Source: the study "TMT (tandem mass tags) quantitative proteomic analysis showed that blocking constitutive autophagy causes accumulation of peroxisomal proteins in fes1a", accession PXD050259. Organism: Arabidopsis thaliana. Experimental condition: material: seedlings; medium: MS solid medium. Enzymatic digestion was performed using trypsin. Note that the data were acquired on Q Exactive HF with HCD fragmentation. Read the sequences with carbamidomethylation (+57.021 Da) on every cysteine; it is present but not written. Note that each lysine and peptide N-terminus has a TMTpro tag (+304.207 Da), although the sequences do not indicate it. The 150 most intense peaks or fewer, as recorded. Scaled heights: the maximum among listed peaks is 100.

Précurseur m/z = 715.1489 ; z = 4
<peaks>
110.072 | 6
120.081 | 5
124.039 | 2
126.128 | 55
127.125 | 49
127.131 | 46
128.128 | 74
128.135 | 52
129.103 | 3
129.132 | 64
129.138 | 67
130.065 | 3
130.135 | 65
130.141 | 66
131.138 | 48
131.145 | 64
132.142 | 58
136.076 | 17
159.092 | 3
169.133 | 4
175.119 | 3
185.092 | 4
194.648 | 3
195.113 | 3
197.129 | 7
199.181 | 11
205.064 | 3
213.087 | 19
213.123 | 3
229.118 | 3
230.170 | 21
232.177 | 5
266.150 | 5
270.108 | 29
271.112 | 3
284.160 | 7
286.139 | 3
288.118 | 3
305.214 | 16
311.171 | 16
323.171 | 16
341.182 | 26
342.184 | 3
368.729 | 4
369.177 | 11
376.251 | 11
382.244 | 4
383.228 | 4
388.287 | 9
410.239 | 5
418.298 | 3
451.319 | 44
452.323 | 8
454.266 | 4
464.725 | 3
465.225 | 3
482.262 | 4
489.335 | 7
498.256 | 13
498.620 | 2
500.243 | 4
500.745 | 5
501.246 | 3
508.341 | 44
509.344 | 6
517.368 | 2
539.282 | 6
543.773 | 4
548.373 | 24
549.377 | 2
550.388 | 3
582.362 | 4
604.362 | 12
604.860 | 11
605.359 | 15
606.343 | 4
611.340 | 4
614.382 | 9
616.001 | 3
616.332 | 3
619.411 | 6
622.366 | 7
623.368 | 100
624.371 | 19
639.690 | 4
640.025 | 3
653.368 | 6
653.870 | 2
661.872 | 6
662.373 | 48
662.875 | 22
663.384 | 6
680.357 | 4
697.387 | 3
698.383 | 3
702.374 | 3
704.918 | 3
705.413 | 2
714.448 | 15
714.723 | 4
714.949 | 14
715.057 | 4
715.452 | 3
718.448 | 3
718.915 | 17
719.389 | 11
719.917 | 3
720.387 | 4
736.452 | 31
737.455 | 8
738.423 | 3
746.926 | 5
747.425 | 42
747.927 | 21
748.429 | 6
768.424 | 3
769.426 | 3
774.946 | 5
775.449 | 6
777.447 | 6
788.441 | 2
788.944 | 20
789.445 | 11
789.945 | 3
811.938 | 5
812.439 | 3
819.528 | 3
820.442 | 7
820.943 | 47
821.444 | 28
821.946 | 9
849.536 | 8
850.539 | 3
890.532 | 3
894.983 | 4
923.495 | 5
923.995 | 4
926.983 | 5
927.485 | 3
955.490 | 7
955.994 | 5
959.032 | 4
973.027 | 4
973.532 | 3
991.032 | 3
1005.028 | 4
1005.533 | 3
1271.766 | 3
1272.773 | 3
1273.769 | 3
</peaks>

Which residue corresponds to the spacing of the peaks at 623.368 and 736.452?
Subtraction gives 113.084, which matches the residue mass of leucine or isoleucine (L/I) (113.084).

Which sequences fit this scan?
ALDDGKDLGM(+15.99)PDGVLIN(+0.98)GK
How sure: 99%

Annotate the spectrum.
[(451.319, "y1 +K"), (508.341, "y2 +G"), (623.368, "y3 +N(+0.98)"), (736.452, "y4 +I"), (368.729, "y4^2"), (849.536, "y5 +L"), (376.251, "b1 +A"), (489.335, "b2 +L"), (604.362, "b3 +D"), (719.389, "b4 +D"), (662.373, "b7^2 +GKD"), (718.915, "b8^2 +L"), (747.425, "b9^2 +G"), (820.943, "b10^2 +M(+15.99)"), (926.983, "b12^2 +PD"), (955.490, "b13^2 +G"), (1005.028, "b14^2 +V"), (605.359, "y3-H2O"), (606.343, "y3-NH3"), (702.374, "y11-H2O^2"), (653.368, "b7-H2O^2"), (738.423, "b9-H2O^2"), (811.938, "b10-H2O^2"), (185.092, "internal PD-CO"), (205.064, "internal GM(+15.99)"), (213.087, "internal PD"), (229.118, "internal LD"), (270.108, "internal PDG"), (286.139, "internal DLG"), (369.177, "internal PDGV"), (482.262, "internal PDGVL"), (720.387, "internal DDGK"), (305.214, "intact tag"), (126.128, "tag reporter"), (127.125, "tag reporter"), (127.131, "tag reporter"), (128.128, "tag reporter"), (128.135, "tag reporter"), (129.132, "tag reporter"), (129.138, "tag reporter"), (130.135, "tag reporter"), (130.141, "tag reporter"), (131.138, "tag reporter"), (131.145, "tag reporter"), (132.142, "tag reporter"), (271.112, "internal PDG iso1"), (452.323, "y1 iso1"), (509.344, "y2 iso1"), (624.371, "y3 iso1"), (653.870, "b7-H2O^2 iso1"), (662.875, "b7^2 iso1"), (737.455, "y4 iso1"), (747.927, "b9^2 iso1"), (748.429, "b9^2 iso2"), (812.439, "b10-H2O^2 iso1"), (821.444, "b10^2 iso1"), (821.946, "b10^2 iso2"), (850.539, "y5 iso1"), (927.485, "b12^2 iso1"), (955.994, "b13^2 iso1"), (1005.533, "b14^2 iso1")]

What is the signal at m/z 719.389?
You are looking at b4 at m/z 719.389, which corresponds to the first 4 residues (ALDD), charge 1+.

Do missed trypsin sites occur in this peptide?
Cleavage did not occur after K6; the total is 1.